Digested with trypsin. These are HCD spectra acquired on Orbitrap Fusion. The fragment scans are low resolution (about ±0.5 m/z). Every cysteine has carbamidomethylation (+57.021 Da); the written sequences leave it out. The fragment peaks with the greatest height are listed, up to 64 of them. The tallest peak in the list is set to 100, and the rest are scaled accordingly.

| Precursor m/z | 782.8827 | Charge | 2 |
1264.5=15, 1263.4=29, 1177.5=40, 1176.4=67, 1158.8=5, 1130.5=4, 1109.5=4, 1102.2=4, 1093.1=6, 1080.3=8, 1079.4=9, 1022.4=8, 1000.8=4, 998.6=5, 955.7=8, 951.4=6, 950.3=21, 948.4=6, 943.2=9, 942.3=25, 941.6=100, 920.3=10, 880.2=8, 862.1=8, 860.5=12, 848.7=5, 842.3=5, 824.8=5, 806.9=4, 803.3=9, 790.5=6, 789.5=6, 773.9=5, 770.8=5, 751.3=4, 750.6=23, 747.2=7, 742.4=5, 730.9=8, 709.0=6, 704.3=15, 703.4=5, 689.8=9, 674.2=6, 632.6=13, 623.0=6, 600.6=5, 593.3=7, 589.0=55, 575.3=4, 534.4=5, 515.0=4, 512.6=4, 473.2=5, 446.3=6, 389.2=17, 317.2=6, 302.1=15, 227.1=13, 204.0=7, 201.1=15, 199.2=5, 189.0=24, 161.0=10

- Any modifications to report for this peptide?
  No reportable modification.

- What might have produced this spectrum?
  GMLSPEFVEEELGK 0.99

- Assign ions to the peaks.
  y2 204.0
y3 317.2
y4 446.3
y5 575.3
y6 704.3
y7 803.3
y8 950.3
y9 1079.4
y10 1176.4
y10²⁺ 589.0
y11 1263.4
y11²⁺ 632.6
b2 189.0
b3 302.1
b4 389.2
a2 161.0
prec-H2O²⁺ 773.9
y8+i 951.4
y9+i 1080.3
y10+i 1177.5
y11+i 1264.5

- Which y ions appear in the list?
  y2, y3, y4, y5, y6, y7, y8, y9, y10 and y11.

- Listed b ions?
  b2, b3 and b4.

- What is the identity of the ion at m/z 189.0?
  mz=189.0; ion=b2; description=the first 2 residues (GM), charge 1+